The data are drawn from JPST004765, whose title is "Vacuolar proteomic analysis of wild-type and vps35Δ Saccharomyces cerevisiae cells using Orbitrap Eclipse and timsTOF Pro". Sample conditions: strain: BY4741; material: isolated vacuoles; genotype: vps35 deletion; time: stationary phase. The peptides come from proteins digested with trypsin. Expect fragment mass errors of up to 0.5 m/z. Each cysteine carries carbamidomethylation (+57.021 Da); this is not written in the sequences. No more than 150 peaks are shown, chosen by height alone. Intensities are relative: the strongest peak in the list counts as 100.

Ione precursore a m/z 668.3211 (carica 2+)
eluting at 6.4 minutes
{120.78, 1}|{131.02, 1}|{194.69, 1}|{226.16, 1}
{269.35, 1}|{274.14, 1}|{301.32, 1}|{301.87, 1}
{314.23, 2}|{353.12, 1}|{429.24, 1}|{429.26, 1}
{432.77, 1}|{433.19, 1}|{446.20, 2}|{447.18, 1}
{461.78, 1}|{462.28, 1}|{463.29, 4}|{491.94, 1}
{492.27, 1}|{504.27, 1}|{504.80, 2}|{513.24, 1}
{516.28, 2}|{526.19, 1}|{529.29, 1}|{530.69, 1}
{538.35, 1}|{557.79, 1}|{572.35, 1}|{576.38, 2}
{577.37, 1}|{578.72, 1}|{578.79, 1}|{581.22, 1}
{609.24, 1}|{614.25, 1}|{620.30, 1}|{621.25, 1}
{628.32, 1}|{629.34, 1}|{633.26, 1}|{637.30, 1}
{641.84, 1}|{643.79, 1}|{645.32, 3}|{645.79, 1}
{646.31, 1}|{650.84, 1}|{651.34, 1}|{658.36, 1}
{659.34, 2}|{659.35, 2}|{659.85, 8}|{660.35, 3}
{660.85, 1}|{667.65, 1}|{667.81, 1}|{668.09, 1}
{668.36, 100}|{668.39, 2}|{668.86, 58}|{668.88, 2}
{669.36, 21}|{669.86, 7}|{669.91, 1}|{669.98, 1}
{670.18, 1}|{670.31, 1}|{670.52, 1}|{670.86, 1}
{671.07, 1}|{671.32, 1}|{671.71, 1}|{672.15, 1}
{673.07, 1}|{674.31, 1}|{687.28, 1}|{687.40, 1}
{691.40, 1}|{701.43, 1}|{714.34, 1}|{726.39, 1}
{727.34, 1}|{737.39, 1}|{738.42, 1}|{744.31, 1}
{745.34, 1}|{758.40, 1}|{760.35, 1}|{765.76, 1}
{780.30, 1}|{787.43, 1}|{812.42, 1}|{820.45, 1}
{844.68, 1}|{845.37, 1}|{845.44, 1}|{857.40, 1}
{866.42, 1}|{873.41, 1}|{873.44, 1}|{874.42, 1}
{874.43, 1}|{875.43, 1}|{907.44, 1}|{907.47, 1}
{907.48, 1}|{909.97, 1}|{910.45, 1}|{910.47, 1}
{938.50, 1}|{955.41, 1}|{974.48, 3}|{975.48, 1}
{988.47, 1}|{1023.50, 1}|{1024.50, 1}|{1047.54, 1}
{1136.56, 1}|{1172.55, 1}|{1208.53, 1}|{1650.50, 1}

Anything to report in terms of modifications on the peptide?
The answer is no.

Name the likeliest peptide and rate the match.
KANDSEDLTTNK
ID confidence: near certain

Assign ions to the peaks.
- b3, 314.23
- b4, 429.24
- y4, 463.29
- b5, 516.28
- b10(2+), 538.35
- y5, 576.38
- b6-NH3, 628.32
- b6, 645.32
- p-H2O(2+), 659.34
- y6, 691.40
- b7, 760.35
- y7, 820.45
- a8, 845.44
- b8, 873.44
- b8 M+1, 874.42
- y8, 907.47
- b9, 974.48
- b9 M+1, 975.48
- a10, 1047.54
- b11-NH3, 1172.55

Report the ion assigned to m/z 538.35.
The ion at m/z 538.35 is b10(2+), corresponding to the first 10 residues (KANDSEDLTT), charge 2+.

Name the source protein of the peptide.
Oxysterol-binding protein homolog 1 (SWH1, P35845), residues 728 to 739.